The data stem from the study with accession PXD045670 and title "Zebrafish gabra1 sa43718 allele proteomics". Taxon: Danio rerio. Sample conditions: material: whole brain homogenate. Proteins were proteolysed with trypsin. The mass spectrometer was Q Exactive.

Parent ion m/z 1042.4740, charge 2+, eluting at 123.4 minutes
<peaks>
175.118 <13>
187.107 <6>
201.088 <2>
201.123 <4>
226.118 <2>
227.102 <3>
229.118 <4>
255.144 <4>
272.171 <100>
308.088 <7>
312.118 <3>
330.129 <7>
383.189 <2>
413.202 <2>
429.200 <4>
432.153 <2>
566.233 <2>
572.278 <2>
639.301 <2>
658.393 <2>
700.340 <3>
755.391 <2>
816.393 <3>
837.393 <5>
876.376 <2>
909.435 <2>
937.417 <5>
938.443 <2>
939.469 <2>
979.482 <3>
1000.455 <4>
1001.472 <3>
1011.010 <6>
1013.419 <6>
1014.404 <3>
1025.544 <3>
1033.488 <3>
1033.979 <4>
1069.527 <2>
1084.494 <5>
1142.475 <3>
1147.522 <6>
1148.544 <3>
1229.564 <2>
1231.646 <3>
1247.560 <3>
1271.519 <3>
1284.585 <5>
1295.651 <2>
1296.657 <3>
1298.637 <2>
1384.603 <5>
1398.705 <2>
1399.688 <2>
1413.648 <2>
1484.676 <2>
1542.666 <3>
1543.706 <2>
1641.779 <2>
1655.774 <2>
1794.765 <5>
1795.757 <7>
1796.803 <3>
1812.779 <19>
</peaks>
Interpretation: EAEVIEEHFYHQQGDPR
How sure: 0.99
Modified residues: none
Formula: C91H130N26O31
Monoisotopic mass: 2082.9395 Da
Error: -2.9 ppm
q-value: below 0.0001
Residues whose order the peaks leave open: E1-A2, Q13-D15
Assignments: 175.118 y1 | 201.088 b2 | 201.123 internal-EV-CO | 229.118 internal-EV | 255.144 y2-NH3 | 272.171 y2 | 312.118 b3-H2O | 330.129 b3 | 429.200 b4 | 572.278 y5 | 700.340 y6 | 837.393 y7 | 909.435 a8 | 937.417 b8 | 1000.455 y8 | 1033.979 p-NH3++ | 1084.494 b9 | 1147.522 y9 | 1229.564 b10-H2O | 1247.560 b10 | 1284.585 y10 | 1384.603 b11 | 1413.648 y11 | 1542.666 y12 | 1655.774 y13 | 1794.765 b15-H2O | 1795.757 b15-NH3 | 1812.779 b15